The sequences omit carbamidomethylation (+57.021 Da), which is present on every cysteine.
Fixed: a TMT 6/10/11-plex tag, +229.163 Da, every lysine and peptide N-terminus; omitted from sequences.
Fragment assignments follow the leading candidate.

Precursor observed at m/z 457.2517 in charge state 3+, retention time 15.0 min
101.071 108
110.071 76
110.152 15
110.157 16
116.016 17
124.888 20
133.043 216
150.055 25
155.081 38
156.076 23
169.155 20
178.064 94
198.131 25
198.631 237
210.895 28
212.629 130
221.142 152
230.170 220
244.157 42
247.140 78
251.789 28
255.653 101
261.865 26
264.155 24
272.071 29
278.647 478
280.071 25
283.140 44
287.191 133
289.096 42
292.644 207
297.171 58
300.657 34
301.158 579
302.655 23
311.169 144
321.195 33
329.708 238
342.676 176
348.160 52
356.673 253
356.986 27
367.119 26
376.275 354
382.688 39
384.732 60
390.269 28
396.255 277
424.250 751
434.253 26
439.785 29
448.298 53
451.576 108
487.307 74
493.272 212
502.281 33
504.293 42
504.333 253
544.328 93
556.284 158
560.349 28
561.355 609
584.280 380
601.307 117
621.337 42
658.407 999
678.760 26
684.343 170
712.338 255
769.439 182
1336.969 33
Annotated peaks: y1 +K = 376.275, y2 +Q = 504.333, y3 +G = 561.355, y4 +P = 658.407, y4 2+ = 329.708, b1 +G = 287.191, b2 +H = 424.250, b2 2+ = 212.629, b3 +C = 584.280, b3 2+ = 292.644, b4 +Q = 712.338, b4 2+ = 356.673, y2-NH3 = 487.307, y2-NH3 2+ = 244.157, y3-NH3 = 544.328, y4-NH3 2+ = 321.195, y5-NH3 = 769.439, b4-NH3 2+ = 348.160, a2 = 396.255, a3 = 556.284, a4 = 684.343, prec-NH3 3+ = 451.576, internal-PG = 155.081, internal-QPG = 283.140, internal-CQ = 289.096, Q immonium = 101.071, H immonium = 110.071, C(cam) immonium = 133.043, cleaved tag = 230.170
Peptide: GHCQPGQK (confident)
Modified residues: only the fixed ones | Precursor error: -0.4 ppm | Explained intensity: 66% | Bonds covered: 7 of 7 | Protein: Complement component C6 (C6, A0ABI7YTL9) | Residues: 769-776 | Stretches of unproven order: none

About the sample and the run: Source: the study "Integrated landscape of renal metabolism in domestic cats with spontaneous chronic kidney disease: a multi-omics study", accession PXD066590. The sample material stems from Felis catus. The study profiles metabolic reprogramming in the kidneys of domestic cats with spontaneous chronic kidney disease, comparing healthy controls, early-stage (IRIS 1/2) and late-stage (IRIS 3/4) CKD. Renal cortex and medulla proteomes were measured with TMT 6-plex multiplexing, with pooled reference channels in every set, alongside serum metabolomics and tissue RNA-seq. The digestion used trypsin. Data were collected on Orbitrap Fusion Lumos.